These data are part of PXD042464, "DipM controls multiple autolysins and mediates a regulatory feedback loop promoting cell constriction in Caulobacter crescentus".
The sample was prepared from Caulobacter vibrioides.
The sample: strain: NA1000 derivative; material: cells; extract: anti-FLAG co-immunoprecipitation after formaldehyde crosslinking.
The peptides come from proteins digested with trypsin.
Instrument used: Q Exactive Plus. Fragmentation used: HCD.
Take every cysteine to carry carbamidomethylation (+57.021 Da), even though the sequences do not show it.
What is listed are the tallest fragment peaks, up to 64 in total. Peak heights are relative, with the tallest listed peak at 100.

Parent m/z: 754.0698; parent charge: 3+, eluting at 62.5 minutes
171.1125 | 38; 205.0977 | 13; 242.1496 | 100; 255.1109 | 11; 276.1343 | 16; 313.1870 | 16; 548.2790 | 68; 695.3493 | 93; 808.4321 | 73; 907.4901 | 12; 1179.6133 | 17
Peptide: GLAAPETNTLIGNTVLFGATSGR
Confidence: 90%
Modifications: none | Calculated monoisotopic mass: 2259.1859 Da | Error: +0.7 ppm | Matched intensity: 95% | Protein match: Glutamate synthase [NADPH] large chain (gltB, A0A0H3CDU5) | Neutral mass: 2259.188 Da | Order taken from the database: G1-L2, P5-I11, G12-V15, G18-R23
Fragment annotation: 171.1125 b2, 205.0977 internal-FG, 242.1496 b3, 276.1343 internal-FGA, 313.1870 b4, 548.2790 y6, 695.3493 y7, 808.4321 y8, 1179.6133 y12